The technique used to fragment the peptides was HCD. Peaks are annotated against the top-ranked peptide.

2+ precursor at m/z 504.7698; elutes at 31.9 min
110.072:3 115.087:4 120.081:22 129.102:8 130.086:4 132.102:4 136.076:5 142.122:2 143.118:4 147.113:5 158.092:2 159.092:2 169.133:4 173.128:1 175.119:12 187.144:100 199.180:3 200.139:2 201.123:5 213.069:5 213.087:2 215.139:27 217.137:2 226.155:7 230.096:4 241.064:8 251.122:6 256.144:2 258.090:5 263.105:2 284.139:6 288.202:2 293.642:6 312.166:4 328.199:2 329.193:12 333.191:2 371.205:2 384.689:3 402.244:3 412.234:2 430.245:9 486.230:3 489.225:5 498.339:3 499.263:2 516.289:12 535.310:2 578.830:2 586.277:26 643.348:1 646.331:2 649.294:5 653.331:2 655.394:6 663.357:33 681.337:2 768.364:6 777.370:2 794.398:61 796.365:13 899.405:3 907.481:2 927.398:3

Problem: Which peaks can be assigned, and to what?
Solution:
175.119 y1 +R
288.202 y2 +L
402.244 y3 +N
516.289 y4 +N
663.357 y5 +F
794.398 y6 +M
907.481 y7 +L
215.139 b2 +TL
158.092 y1-NH3
499.263 y4-NH3
646.331 y5-NH3
777.370 y6-NH3
187.144 a2
120.081 immonium F

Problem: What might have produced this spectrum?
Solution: TLMFNNLR, probability 99%

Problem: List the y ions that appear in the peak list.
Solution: y1, y2, y3, y4, y5, y6 and y7.

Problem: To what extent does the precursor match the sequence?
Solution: The calculated m/z equals 504.7684; accordingly, the error equals +2.8 ppm.